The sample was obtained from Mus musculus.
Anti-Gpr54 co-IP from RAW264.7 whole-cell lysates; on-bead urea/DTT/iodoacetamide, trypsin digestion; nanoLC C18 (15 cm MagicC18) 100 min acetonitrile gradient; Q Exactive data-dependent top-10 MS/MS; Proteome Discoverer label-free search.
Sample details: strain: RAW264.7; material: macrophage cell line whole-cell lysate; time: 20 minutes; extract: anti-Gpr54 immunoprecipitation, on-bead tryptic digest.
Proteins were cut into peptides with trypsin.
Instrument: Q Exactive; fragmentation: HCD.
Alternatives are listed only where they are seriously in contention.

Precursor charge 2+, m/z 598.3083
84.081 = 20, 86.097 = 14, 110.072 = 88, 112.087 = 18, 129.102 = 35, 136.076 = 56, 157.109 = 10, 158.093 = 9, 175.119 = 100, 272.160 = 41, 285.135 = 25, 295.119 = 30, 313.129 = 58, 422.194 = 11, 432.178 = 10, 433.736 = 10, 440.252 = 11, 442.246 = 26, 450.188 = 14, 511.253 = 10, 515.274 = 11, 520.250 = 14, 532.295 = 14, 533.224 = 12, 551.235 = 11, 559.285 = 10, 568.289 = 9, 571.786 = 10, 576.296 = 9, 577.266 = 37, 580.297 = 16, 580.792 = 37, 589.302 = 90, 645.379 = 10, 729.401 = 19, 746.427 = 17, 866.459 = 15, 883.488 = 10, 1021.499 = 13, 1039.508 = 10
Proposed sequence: [+27.9949]-FHHTIGGSRR (very likely, 85%) or something else (long shot, 15%)
Mods: formylation on the N-terminus | Elemental formula: C51H78N20O14 | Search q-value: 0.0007 | Protein's organism: Mus musculus | Neutral mass: 1194.602 Da
Assigned peaks: imm(L/I) = 86.10 | imm(H) = 110.07 | imm(R-NH3) = 112.09 | y1-H2O = 157.11 | y1-NH3 = 158.09 | y1 = 175.12 | internal-TIG = 272.16 | a2 = 285.14 | b2-H2O = 295.12 | b2 = 313.13 | a3 = 422.19 | b3-H2O = 432.18 | y8-NH3^2 = 433.74 | y8^2 = 442.25 | b3 = 450.19 | b9^2 = 511.25 | y5-NH3 = 515.27 | y5 = 532.30 | b4-H2O = 533.22 | b4 = 551.24 | p-H2O^2 = 589.30 | y6 = 645.38 | y7-NH3 = 729.40 | y7 = 746.43 | y8-NH3 = 866.46 | y8 = 883.49 | b9 = 1021.50